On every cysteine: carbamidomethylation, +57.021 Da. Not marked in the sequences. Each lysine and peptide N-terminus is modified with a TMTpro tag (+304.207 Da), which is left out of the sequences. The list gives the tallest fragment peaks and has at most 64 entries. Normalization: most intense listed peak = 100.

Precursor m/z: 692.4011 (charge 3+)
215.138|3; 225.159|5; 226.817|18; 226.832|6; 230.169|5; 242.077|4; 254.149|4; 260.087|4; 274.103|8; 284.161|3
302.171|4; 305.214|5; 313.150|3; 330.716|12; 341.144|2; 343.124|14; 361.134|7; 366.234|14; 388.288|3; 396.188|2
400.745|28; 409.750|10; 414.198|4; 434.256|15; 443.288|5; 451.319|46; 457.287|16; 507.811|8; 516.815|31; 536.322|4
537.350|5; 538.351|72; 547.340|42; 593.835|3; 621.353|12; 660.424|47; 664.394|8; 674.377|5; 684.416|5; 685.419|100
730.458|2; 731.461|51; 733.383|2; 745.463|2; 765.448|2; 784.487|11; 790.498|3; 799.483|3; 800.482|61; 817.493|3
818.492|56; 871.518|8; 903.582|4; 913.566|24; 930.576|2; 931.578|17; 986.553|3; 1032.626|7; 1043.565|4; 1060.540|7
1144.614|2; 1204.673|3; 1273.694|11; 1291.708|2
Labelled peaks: 451.319 y1, 538.351 y2, 685.419 y3, 784.487 y4, 871.518 y5, 986.553 y6, 1043.565 y7, 1144.614 y8, 434.256 b1, 547.340 b2, 660.424 b3, 731.461 b4, 818.492 b5, 931.578 b6, 1032.626 b7, 1204.673 b9, 1291.708 b10, 800.482 b5-18, 913.566 b6-18, 1273.694 b10-18, 790.498 a5, 903.582 a6, 215.138 IT internal, 242.077 GDS-18 internal, 260.087 GDS internal, 274.103 TGD internal, 284.161 SIT-18 internal, 302.171 SIT internal, 361.134 TGDS internal, 305.214 tag ion
Peptide: EIIASITGDSVFSK (almost certain)
Modifications: only the fixed ones; Theoretical neutral mass: 2074.1807 Da; Mass error: +0.4 ppm; Share of listed intensity explained: 71%; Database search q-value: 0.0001; Source protein: Peptide chain release factor 1 (prfA, Q6MRK9); Species: Bdellovibrio bacteriovorus; Measured neutral mass: 2074.181 Da

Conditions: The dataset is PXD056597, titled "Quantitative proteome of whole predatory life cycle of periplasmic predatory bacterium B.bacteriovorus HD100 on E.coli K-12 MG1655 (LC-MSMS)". Material from Bdellovibrio bacteriovorus HD100 was analysed. The sample: strain: HD100 and K-12 MG1655; material: cell pellet; genotype: wild type; medium: Ca/HEPES buffer. Proteins were cut into peptides with trypsin. These spectra were measured on Orbitrap Fusion Lumos.